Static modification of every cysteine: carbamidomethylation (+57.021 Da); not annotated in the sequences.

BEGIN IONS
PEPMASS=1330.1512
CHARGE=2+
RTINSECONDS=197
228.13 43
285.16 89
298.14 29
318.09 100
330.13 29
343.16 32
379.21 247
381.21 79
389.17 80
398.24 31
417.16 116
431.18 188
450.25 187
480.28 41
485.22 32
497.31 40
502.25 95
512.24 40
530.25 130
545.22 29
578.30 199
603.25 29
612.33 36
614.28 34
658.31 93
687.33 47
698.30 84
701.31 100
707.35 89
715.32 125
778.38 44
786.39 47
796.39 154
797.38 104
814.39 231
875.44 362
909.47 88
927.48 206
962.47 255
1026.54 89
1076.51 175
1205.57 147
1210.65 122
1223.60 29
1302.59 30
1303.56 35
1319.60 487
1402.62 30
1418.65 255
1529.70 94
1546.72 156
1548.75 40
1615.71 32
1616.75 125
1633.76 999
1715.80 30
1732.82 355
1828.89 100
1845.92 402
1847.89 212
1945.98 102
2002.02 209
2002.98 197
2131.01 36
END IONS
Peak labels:
  228.13 int VQ
  285.16 int VQG
  298.14 b3-18
  318.09 int SDD
  330.13 int DDV
  343.16 int DVQ
  379.21 y3
  398.24 int QGVL
  417.16 int SDDV
  431.18 b4
  450.25 y4
  502.25 a5
  512.24 b5-18
  530.25 b5
  578.30 y5
  658.31 b6
  687.33 a7
  698.30 b7-17
  707.35 y6
  715.32 b7
  778.38 y7
  796.39 b8-18
  797.38 b8-17
  814.39 b8
  875.44 y8
  909.47 b9-18
  927.48 b9
  962.47 y9
  1026.54 b10
  1076.51 y10
  1205.57 y11
  1223.60 b12-18
  1302.59 y12-17
  1319.60 y12
  1418.65 y13
  1529.70 y14-17
  1546.72 y14
  1616.75 y15-17
  1633.76 y15
  1715.80 y16-17
  1732.82 y16
  1828.89 y17-17
  1845.92 y17
  2002.02 y19
Assignment: LSDDVQGVLVSQVNENSPAEQAGFR
ID confidence: 0.99
Modifications: none; Monoisotopic mass: 2658.2885 Da; Mass error: -0.3 ppm; Matched intensity: 84%; Residues whose order the peaks leave open: L1-D4, G23-R25

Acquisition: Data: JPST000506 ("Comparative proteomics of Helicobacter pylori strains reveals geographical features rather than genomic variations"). The sample: organism: Helicobacter pylori. Proteins were digested with trypsin.